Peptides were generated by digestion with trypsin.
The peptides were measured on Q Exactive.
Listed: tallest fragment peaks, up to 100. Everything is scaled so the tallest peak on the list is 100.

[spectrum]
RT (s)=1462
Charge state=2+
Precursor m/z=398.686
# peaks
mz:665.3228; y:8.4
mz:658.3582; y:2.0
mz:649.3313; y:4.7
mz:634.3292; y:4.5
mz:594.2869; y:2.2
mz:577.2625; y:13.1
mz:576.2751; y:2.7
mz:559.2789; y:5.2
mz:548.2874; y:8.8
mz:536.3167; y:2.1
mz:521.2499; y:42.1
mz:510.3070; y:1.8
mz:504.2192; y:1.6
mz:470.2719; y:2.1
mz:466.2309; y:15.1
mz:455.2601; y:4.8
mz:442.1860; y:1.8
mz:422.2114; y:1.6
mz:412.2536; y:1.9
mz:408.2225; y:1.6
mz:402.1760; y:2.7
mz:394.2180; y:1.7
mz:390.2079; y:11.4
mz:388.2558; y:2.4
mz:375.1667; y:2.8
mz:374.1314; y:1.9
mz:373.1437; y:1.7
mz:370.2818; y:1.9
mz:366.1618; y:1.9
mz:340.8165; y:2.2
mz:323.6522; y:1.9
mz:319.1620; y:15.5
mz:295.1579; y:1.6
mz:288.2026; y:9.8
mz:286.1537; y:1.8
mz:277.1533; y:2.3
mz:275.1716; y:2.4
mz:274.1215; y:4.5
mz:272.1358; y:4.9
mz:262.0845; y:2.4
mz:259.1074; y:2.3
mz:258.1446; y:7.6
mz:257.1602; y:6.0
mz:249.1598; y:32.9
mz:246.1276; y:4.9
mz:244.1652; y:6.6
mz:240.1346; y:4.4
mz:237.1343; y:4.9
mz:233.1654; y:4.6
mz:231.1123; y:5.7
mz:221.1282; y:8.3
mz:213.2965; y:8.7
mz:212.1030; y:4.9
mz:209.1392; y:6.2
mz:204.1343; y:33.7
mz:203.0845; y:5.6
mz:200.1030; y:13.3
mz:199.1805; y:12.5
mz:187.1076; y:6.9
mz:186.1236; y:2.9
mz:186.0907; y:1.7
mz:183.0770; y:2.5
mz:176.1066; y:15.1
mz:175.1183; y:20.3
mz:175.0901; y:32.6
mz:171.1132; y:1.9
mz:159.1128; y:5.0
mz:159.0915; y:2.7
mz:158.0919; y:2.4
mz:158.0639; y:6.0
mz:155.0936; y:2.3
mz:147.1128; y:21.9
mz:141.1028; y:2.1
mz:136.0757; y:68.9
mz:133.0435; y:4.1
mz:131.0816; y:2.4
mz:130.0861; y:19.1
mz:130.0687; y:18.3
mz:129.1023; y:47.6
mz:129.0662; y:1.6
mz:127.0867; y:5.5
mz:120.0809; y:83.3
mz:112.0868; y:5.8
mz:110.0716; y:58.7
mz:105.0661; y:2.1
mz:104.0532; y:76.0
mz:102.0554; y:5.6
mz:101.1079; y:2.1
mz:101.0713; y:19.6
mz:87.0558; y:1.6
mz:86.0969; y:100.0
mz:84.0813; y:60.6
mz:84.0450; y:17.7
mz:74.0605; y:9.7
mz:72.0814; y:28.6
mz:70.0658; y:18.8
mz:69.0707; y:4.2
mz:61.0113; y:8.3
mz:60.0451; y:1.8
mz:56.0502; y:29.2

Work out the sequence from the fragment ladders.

Precursor record: m/z 398.686 | charge 2+ | neutral mass 795.357 Da.

The y series goes from the C-terminus, and its starting value is water plus a proton (19.018):
y1 147.1128: +128.0950 = K
y2 204.1343: +57.0215 = G
y3 319.1620: +115.0277 = D
y4 466.2309: +147.0689 = F
y5 594.2869: +128.0560 = Q
y6 665.3228: +71.0359 = A
MH+ - last y ion: 131.04 = M

The peptide assignment is MAQFDGK, for which the calculated mass is 795.359 Da.

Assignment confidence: near certain
Marked peaks: 84.0450: Q-NH3 immonium, 84.0813: K-NH3 immonium, 101.0713: Q immonium, 101.1079: K immonium, 104.0532: M immonium, 120.0809: F immonium, 129.1023: y1-H2O, 130.0861: y1-NH3, 147.1128: y1, 175.0901: a2, 186.1236: y2-H2O, 187.1076: y2-NH3, 203.0845: b2, 204.1343: y2, 319.1620: y3, 466.2309: y4, 576.2751: y5-H2O, 577.2625: y5-NH3, 594.2869: y5, 665.3228: y6